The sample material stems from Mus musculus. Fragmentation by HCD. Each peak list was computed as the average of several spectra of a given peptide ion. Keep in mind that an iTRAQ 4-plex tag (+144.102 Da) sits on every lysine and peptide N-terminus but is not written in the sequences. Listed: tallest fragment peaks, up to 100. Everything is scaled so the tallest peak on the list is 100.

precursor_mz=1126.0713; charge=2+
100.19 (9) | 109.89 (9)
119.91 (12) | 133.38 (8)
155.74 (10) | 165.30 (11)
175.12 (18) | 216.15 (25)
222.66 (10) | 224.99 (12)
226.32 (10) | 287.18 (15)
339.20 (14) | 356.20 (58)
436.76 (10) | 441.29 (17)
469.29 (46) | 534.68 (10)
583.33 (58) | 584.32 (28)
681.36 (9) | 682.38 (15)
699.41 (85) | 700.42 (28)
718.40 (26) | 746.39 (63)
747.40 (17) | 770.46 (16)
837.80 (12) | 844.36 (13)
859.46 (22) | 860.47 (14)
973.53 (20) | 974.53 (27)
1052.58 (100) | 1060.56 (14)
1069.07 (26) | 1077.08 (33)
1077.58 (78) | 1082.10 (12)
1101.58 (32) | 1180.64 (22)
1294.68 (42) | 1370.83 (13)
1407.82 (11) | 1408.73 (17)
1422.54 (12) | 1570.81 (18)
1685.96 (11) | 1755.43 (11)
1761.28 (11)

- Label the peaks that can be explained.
  y1+ +R at 175.12 | y6+ at 699.41 | y10+ at 1052.58 | y11+ +Q at 1180.64 | y12+ +N at 1294.68 | b1+ +A at 216.15 | b2+ +A at 287.18 | b6+ at 844.36 | y6-NH3+ at 682.38 | b3-H3PO4+ at 356.20 | b4-H3PO4+ at 469.29 | b5-H3PO4+ at 583.33 | b6-H3PO4+ at 746.39 | b8-H3PO4+ at 973.53 | b9-H3PO4+ at 1101.58 | precursor-H3PO4++ at 1077.08 | int(PLQ) at 339.20 | y6+ iso1 at 700.42 | b6-H3PO4+ iso1 at 747.40 | precursor-H3PO4++ iso1 at 1077.58

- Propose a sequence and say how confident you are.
  AAS(ph)LNYLNQPNAAPLQVSR
ID confidence: 0.99
Could also be: none close

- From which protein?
  Kinesin light chain 4 (Klc4, Q9DBS5), residues 588 to 606.

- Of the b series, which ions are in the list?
  b1, b2 and b6.

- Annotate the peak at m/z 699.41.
  It is y6+ at m/z 699.41: the last 6 residues (PLQVSR), charge 1+.

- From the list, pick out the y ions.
  y1, y6, y10, y11 and y12.